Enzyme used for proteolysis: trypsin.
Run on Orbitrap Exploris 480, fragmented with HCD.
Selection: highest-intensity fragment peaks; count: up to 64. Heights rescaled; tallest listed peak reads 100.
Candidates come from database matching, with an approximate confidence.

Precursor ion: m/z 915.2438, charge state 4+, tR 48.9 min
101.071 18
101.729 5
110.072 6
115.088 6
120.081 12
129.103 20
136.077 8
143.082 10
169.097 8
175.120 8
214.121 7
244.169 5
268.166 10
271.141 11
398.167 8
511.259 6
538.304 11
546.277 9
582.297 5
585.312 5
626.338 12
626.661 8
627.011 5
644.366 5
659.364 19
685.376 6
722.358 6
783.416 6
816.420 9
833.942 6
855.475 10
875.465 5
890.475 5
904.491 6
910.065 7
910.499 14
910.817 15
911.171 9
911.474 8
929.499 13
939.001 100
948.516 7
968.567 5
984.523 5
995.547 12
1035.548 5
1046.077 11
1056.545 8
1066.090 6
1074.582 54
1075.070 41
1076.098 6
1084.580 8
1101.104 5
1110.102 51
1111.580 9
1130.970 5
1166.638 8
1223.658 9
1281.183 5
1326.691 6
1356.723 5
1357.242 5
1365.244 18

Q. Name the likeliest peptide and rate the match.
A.
#1 AAQPGLFMLPADNLAGTLPLTWEHVALRPESWR: 90%

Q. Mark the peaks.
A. 175.120 y1, 783.416 y12++, 833.942 y13++, 890.475 y14++, 939.001 y15++, 626.338 y15+++, 995.547 y16++, 1046.077 y17++, 1074.582 y18++, 1110.102 y19++, 1166.638 y20++, 1223.658 y21++, 1281.183 y22++, 1365.244 y24++, 910.499 y24+++, 143.082 b2, 271.141 b3, 538.304 b6, 685.376 b7, 816.420 b8, 929.499 b9, 1101.104 y19-H2O++, 1356.723 y24-NH3++, 911.474 b9-H2O, 115.088 a2, 169.097 internal-PA, 268.166 internal-PGL, 511.259 internal-PADNL, 546.277 internal-PGLFM, 582.297 internal-PADNLA, 659.364 internal-PGLFML, 101.071 immonium Q, 110.072 immonium H, 120.081 immonium F